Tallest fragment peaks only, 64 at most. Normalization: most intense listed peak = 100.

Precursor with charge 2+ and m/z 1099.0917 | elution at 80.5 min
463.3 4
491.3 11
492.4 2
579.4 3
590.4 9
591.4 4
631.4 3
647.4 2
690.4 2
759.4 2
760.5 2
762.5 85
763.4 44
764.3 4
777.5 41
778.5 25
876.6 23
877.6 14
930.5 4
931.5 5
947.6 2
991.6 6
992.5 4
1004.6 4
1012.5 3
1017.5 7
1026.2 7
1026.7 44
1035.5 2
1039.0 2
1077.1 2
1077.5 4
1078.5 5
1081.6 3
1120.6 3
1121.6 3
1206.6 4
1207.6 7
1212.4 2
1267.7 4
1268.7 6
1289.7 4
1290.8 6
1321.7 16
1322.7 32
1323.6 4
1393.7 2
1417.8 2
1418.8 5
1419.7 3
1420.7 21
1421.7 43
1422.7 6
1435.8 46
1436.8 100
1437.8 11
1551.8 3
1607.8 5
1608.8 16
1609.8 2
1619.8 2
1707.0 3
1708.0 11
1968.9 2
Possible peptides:
- [TMTpro]-WVGDPAFEDVPTK[TMTpro]Q	99%
Chemical formula: C89[13C]14H155N19[15N]4O29
Theoretical neutral mass: 2196.1712 Da
Precursor mass error: -1.1 ppm
Protein: Glutathione hydrolase proenzyme (KY5_6696, A0A291QJS0)
Residues: 331-344
Neutral mass: 2196.169 Da
Peptide ends: one end was not made by the enzyme
Stretches of unproven order: P5-A6, P11-T12
Interpreted peaks:
463.3 4 a1
491.3 11 b1
492.4 2 b1+i
579.4 3 y2
590.4 9 b2
591.4 4 b2+i
631.4 3 unknown
647.4 2 b3
690.4 2 unknown
759.4 2 y4-H2O
760.5 2 unknown
762.5 85 b4
763.4 44 b4+i
764.3 4 unknown
777.5 41 y4
778.5 25 y4+i
876.6 23 y5
877.6 14 y5+i
930.5 4 b6
931.5 5 unknown
947.6 2 unknown
991.6 6 y6
992.5 4 y6+i
1004.6 4 unknown
1012.5 3 unknown
1017.5 7 unknown
1026.2 7 b13²⁺
1026.7 44 unknown
1035.5 2 unknown
1039.0 2 unknown
1077.1 2 unknown
1077.5 4 b7
1078.5 5 unknown
1081.6 3 unknown
1120.6 3 y7
1121.6 3 unknown
1206.6 4 b8
1207.6 7 unknown
1212.4 2 unknown
1267.7 4 y8
1268.7 6 unknown
1289.7 4 unknown
1290.8 6 unknown
1321.7 16 b9
1322.7 32 unknown
1323.6 4 unknown
1393.7 2 unknown
1417.8 2 y10-H2O
1418.8 5 y10-NH3
1419.7 3 y10-NH3+i
1420.7 21 b10
1421.7 43 unknown
1422.7 6 unknown
1435.8 46 y10
1436.8 100 unknown
1437.8 11 unknown
1551.8 3 unknown
1607.8 5 y12
1608.8 16 unknown
1609.8 2 unknown
1619.8 2 unknown
1707.0 3 y13
1708.0 11 unknown
1968.9 2 unknown

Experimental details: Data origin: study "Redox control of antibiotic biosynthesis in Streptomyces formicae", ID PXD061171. The origin of the sample is Streptomyces formicae. Enzyme: trypsin. MS instrument: Orbitrap Eclipse | fragmentation: CID. Fragment tolerance: 0.5 m/z.